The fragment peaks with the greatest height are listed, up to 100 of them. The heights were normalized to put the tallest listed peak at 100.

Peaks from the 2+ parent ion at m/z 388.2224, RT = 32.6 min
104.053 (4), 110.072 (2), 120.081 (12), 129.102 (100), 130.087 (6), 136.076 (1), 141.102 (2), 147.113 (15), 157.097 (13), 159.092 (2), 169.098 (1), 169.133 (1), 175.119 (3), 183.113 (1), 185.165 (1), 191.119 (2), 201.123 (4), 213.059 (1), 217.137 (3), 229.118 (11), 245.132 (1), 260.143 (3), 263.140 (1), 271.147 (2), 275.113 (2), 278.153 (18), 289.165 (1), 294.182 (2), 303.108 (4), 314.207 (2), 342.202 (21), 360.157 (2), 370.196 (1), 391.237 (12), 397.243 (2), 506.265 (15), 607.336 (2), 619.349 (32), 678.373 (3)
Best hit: GVLDLMK
Confidence: confident
Modifications: none; Theoretical neutral mass: 774.4310 Da; Precursor mass error: -0.9 ppm; Backbone bonds with an ion: 5 of 6; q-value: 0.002; Neutral mass: 774.430 Da; Specificity: one end was not made by the enzyme
Assignments: 104.053 = imm. M; 129.102 = a2; 130.087 = y1-17; 147.113 = y1; 157.097 = b2; 201.123 = internal-LD-28; 217.137 = internal-LM-28; 229.118 = internal-LD; 245.132 = internal-LM; 260.143 = y2-18; 278.153 = y2; 342.202 = internal-LDL; 360.157 = internal-DLM; 391.237 = y3; 506.265 = y4; 619.349 = y5

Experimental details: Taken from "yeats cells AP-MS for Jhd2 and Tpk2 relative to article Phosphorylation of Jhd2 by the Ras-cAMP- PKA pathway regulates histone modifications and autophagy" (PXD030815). Source species: Saccharomyces cerevisiae. Cleavage enzyme: trypsin. Precursors were fragmented using HCD; instrument: Q Exactive HF.